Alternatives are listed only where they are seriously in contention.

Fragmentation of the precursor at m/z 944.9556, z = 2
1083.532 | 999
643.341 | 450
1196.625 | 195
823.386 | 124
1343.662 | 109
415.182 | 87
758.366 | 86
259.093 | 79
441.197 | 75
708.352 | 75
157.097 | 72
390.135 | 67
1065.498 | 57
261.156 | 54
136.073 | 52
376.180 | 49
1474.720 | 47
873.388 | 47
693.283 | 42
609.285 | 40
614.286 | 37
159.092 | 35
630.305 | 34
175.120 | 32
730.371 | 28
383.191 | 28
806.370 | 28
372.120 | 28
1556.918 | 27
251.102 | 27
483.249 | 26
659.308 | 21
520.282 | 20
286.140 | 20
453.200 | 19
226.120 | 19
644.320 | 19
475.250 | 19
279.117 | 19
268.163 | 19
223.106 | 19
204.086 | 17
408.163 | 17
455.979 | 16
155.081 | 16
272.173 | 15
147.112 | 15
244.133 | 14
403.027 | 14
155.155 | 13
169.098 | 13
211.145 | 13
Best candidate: GVEEMFLPLDDPAVDNK
Reliability: 0.99
Alternative assignments: nothing close
Mods: none
Mass error: +2.2 ppm
Explained intensity: 78%
Bond coverage: 13 of 16
Source protein: Cytochrome b5 heme-binding domain-containing protein (SMACR_08173, A0A8S8ZMA2)
Residues: 185-201
Measured neutral mass: 1887.897 Da
Order not shown by the fragments: G1-V2, P8-L9, P12-A13
Assignments: 147.112: y1, 261.156: y2, 376.180: y3, 475.250: y4, 643.341: y6, 758.366: y7, 873.388: y8, 1083.532: y10, 1196.625: y11, 1343.662: y12, 1474.720: y13, 157.097: b2, 286.140: b3, 415.182: b4, 693.283: b6, 806.370: b7, 244.133: y2-NH3, 169.098: int. PA, 211.145: int. LP, 259.093: int. EE, 268.163: int. PAV, 279.117: int. MF, 372.120: int. EEM-H2O, 383.191: int. DPAV, 390.135: int. EEM, 441.197: int. PLDD, 609.285: int. PLDDPA

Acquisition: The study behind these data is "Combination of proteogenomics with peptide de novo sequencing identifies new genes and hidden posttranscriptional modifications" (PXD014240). Derived from Sordaria macrospora. Conditions of this sample: strain: R19027 (wild type); genotype: wild type; genome: PRJNA391581; material: mycelium; time: 7 days; medium: BMM liquid medium; method: trypsin digestion, pH 8. The peptides come from proteins digested with trypsin.